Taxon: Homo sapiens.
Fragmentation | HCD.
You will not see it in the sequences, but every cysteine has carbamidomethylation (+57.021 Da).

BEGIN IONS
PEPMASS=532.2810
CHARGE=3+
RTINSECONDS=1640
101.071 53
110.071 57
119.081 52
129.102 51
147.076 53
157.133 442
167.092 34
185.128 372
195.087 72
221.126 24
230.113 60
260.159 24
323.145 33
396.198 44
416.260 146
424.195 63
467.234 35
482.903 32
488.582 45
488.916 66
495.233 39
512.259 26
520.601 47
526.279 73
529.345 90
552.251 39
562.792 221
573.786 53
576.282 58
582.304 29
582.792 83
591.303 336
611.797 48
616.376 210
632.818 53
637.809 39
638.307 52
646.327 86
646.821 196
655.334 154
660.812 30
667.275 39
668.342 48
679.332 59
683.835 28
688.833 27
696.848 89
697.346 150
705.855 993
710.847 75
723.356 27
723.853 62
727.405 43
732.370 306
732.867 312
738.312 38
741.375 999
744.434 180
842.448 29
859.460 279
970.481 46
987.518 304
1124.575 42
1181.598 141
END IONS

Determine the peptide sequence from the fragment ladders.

The precursor is at m/z 532.2810, its charge is 3+, and its neutral mass is 1593.821 Da.

Reading from the C-terminal end, the y series starts at water plus a proton (19.018):
y1 147.076: +128.058 = Q
y2 260.159: +113.083 = L/I
y3 416.260: +156.101 = R
y4 529.345: +113.085 = L/I
y5 616.376: +87.031 = S
y6 744.434: +128.058 = Q
y7 859.460: +115.026 = D
y8 987.518: +128.058 = Q
y9 1124.575: +137.057 = H
y10 1181.598: +57.023 = G
Intact peptide (MH+) less the final y ion: 413.23 = a gap (residues unknown)

Result: {413.23}GHQDQSLRLQ, incomplete where a mass is shown. L is written for L/I.

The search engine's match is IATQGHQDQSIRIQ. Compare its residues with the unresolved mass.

The gap of 413.23 is IATQ, calculated 413.227.
The peptide's calculated mass is 1593.822 Da.

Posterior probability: 99%
What each peak is:
| m/z | ion |
|---|---|
| 147.076 | y1+ |
| 260.159 | y2+ |
| 416.260 | y3+ |
| 529.345 | y4+ |
| 616.376 | y5+ |
| 744.434 | y6+ |
| 859.460 | y7+ |
| 987.518 | y8+ |
| 1124.575 | y9+ |
| 562.792 | y9++ |
| 1181.598 | y10+ |
| 591.303 | y10++ |
| 655.334 | y11++ |
| 705.855 | y12++ |
| 741.375 | y13++ |
| 185.128 | b2+ |
| 668.342 | b12++ |
| 727.405 | y6-NH3+ |
| 582.792 | y10-NH3++ |
| 646.327 | y11-H2O++ |
| 646.821 | y11-NH3++ |
| 696.848 | y12-H2O++ |
| 697.346 | y12-NH3++ |
| 732.370 | y13-H2O++ |
| 732.867 | y13-NH3++ |
| 157.133 | a2+ |
| 526.279 | parent-H2O+++ |
| 167.092 | internal-GH-CO |
| 195.087 | internal-GH |
| 230.113 | internal-TQ |
| 323.145 | internal-QGH |
| 424.195 | internal-TQGH |
| 101.071 | immonium Q |
| 110.071 | immonium H |